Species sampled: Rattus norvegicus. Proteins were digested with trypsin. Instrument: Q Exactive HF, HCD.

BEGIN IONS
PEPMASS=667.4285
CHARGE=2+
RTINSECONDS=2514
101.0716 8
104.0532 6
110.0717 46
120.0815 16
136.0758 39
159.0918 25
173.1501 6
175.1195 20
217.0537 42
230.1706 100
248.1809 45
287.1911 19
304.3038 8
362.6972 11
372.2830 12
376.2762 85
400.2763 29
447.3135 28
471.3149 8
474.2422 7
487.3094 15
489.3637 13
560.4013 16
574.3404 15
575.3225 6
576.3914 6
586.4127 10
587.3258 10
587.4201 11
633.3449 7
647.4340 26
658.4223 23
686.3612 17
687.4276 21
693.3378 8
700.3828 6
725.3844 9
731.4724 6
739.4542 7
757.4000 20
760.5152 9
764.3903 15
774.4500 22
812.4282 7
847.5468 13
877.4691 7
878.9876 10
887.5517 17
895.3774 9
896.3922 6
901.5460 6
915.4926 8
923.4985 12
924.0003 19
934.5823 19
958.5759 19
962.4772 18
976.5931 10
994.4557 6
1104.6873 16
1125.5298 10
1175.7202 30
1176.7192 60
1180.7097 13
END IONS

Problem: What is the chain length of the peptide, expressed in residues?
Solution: 9 amino acid residues.

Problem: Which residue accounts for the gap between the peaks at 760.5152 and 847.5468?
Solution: The gap equals 87.0316 and corresponds to serine (S), which has a residue mass of 87.0320.

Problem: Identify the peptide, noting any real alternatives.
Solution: [+229.1629]-GLSSLSLAK[+229.1629]
How sure: firm, 99%

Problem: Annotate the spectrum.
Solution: 230.17: tag ion | 287.19: b1 | 372.28: a2 | 376.28: y1 | 400.28: b2 | 447.31: y2 | 487.31: b3 | 560.40: y3 | 574.34: b4 | 647.43: y4 | 658.42: parent-18^2 | 687.43: b5 | 760.52: y5 | 774.45: b6 | 847.55: y6 | 887.55: b7 | 934.58: y7 | 958.58: b8